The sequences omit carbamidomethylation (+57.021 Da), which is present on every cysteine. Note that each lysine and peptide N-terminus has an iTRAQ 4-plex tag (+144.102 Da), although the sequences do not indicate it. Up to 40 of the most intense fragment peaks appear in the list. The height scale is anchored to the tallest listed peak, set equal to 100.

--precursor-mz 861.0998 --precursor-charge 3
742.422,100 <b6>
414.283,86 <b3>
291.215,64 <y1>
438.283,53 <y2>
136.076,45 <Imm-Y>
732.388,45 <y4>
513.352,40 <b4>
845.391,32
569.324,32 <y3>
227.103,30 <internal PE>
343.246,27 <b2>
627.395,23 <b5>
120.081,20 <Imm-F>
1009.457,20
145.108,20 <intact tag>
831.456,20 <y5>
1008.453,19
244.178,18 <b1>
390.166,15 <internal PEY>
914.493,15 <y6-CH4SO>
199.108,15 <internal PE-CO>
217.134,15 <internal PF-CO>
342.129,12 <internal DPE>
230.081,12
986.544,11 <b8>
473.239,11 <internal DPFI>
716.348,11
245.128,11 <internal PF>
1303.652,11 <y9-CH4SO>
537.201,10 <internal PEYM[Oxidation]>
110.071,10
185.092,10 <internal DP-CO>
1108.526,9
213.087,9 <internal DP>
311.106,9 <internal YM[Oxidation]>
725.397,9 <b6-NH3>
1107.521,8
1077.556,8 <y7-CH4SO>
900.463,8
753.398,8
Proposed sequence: VVAVNDPFIDPEYM[Oxidation]VYMFK
Estimated probability: 99%
Chemical formula: C116[13C]6H181N23[15N]2O32S2
Precursor mass error: -4.3 ppm
Bonds covered: 12 of 18
Organism: Mus musculus
Neutral mass: 2580.278 Da
Order taken from the database: P7-F8, I9-M14

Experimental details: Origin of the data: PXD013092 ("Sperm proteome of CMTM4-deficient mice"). Source organism: Mus musculus. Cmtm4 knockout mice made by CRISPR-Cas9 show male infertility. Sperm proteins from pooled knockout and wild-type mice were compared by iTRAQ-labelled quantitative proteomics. Sample conditions: material: sperm; itraq mix: Cmtm4 knockout and wild type. Digested with trypsin. Run on Q Exactive.